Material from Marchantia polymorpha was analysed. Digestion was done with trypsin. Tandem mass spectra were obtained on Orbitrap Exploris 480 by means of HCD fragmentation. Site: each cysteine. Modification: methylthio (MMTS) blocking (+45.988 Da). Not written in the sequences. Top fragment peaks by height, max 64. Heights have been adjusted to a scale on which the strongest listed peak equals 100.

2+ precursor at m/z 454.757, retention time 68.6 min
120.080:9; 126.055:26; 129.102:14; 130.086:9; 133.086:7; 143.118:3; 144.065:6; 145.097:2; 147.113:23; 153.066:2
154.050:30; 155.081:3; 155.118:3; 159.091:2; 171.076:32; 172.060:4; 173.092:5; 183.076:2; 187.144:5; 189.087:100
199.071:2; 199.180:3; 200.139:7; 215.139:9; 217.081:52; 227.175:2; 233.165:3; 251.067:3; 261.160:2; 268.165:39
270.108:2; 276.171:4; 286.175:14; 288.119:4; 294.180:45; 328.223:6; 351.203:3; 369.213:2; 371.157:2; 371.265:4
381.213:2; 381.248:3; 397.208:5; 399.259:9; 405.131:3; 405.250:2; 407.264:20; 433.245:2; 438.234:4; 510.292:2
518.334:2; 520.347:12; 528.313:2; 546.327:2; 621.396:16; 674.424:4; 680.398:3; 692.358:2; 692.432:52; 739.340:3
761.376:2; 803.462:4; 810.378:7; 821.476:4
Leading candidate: SEATLLFK
Chance of being right: 0.99
Runners-up: none in contention
Elemental formula: C42H69N9O13 | Backbone bonds with an ion: 7 of 7 | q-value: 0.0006 | Protein: U3 small nucleolar ribonucleoprotein protein MPP10 (MARPO_0077s0037, A0A2R6WLH2) | Taxon: Marchantia polymorpha | Precursor neutral mass: 907.499 Da
Identified fragments:
120.080:9 = immonium F; 126.055:26 = ?; 129.102:14 = y1-H2O; 130.086:9 = y1-NH3; 133.086:7 = ?; 143.118:3 = ?; 144.065:6 = ?; 145.097:2 = internal AT-CO; 147.113:23 = y1; 153.066:2 = ?
154.050:30 = ?; 155.081:3 = internal AT-H2O; 155.118:3 = ?; 159.091:2 = ?; 171.076:32 = ?; 172.060:4 = ?; 173.092:5 = internal AT; 183.076:2 = ?; 187.144:5 = internal TL-CO; 189.087:100 = a2
199.071:2 = b2-H2O; 199.180:3 = internal LL-CO; 200.139:7 = ?; 215.139:9 = internal TL; 217.081:52 = b2; 227.175:2 = internal LL; 233.165:3 = internal LF-CO; 251.067:3 = ?; 261.160:2 = internal LF; 268.165:39 = internal ATL-H2O
270.108:2 = b3-H2O; 276.171:4 = y2-H2O; 286.175:14 = internal ATL; 288.119:4 = b3; 294.180:45 = y2; 328.223:6 = internal TLL; 351.203:3 = ?; 369.213:2 = ?; 371.157:2 = b4-H2O; 371.265:4 = ?
381.213:2 = ?; 381.248:3 = ?; 397.208:5 = ?; 399.259:9 = internal ATLL; 405.131:3 = ?; 405.250:2 = ?; 407.264:20 = y3; 433.245:2 = ?; 438.234:4 = ?; 510.292:2 = ?
518.334:2 = ?; 520.347:12 = y4; 528.313:2 = ?; 546.327:2 = ?; 621.396:16 = y5; 674.424:4 = y6-H2O; 680.398:3 = ?; 692.358:2 = ?; 692.432:52 = y6; 739.340:3 = ?
761.376:2 = ?; 803.462:4 = y7-H2O; 810.378:7 = ?; 821.476:4 = y7